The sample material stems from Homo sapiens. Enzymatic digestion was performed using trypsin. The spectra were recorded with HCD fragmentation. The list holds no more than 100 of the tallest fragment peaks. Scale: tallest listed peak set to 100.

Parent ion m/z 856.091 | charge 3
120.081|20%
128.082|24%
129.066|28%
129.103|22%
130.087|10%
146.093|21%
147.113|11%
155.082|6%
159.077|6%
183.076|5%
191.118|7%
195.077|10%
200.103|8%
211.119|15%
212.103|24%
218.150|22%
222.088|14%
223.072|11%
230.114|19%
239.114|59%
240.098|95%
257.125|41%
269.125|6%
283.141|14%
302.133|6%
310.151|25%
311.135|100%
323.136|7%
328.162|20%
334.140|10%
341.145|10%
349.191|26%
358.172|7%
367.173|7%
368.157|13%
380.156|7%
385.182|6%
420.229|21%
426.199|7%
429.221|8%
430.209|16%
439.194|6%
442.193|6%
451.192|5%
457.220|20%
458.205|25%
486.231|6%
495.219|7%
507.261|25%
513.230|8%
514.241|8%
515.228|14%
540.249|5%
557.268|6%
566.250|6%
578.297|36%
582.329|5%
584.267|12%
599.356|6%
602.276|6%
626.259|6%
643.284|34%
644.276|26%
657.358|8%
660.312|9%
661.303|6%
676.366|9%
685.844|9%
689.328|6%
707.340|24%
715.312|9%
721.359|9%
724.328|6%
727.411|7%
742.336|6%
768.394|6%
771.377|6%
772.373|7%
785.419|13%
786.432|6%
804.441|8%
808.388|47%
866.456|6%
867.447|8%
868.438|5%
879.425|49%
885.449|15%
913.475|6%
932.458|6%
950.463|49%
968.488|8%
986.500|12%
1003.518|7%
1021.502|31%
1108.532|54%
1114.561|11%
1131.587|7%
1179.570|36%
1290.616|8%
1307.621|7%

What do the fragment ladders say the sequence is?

Precursor neutral mass is 2565.251 Da (m/z 856.091, charge state 3+).

The y series is read from the C-terminus and starts from water plus a proton (19.018):
y1 147.113: +128.095 = K
y2 218.150: +71.037 = A
y3 349.191: +131.041 = M
y4 420.229: +71.038 = A
y5 507.261: +87.032 = S
y6 578.297: +71.036 = A
y7 707.340: +129.043 = E
y8 808.388: +101.048 = T
y9 879.425: +71.037 = A
y10 950.463: +71.038 = A
y11 1021.502: +71.039 = A
y12 1108.532: +87.030 = S
y13 1179.570: +71.038 = A
y14 1307.621: +128.051 = Q
From the end of the y ladder to the whole peptide (MH+): 1258.64 = a gap (residues unknown)

Reading the b ions from the N-terminus, with a proton (1.007) as the start:
b2 257.125: +256.118 = a mass that would fit Q + Q
b3 328.162: +71.037 = A
b? 1003.518: +675.356 = a gap (residues unknown)
b? 1131.587: +128.069 = Q

Between the cleavages of b 1131.587 and y 1307.621, by the precursor mass: 128.06 = Q

Sequence with mass gaps: [gap 256.118]A[gap 675.356]QQQASAAATEASAMAK.

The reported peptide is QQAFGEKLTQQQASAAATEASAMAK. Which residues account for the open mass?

256.118: QQ, 256.117 by calculation
675.356: FGEKLT, 675.359 by calculation
Peptide mass: 2565.249 Da (calculated).

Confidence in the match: 0.99
Assigned peaks:
311.135 b(3)-NH3
240.098 b(2)-NH3
239.114 b(2)-H2O
1108.532 y(12)
950.463 y(10)
879.425 y(9)
808.388 y(8)
257.125 b(2)
1179.570 y(13)
578.297 y(6)
643.284 b(6)-H2O
1021.502 y(11)
349.191 y(3)
507.261 y(5)
458.205 b(4)-NH3
310.151 b(3)-H2O
212.103 TQ-H2O internal
707.340 y(7)
218.150 y(2)
129.103 y(1)-H2O
420.229 y(4)
328.162 b(3)
120.081 imm. F
457.220 b(4)-H2O
230.114 TQ internal
885.449 b(8)-NH3
515.228 b(5)-NH3
986.500 b(9)-NH3
1114.561 b(10)-NH3
147.113 y(1)
334.140 FGE internal
130.087 y(1)-NH3
721.359 b(13)-NH3 2+
685.844 b(12)-NH3 2+
514.241 b(5)-H2O
200.103 QA internal
358.172 TQQ internal
1003.518 b(9)
1307.621 y(14)
1131.587 b(10)
689.328 y(7)-H2O
385.182 QQQ internal
932.458 y(10)-H2O
159.077 AS internal
771.377 b(7)-H2O
486.231 TQQQ internal
302.133 ATE internal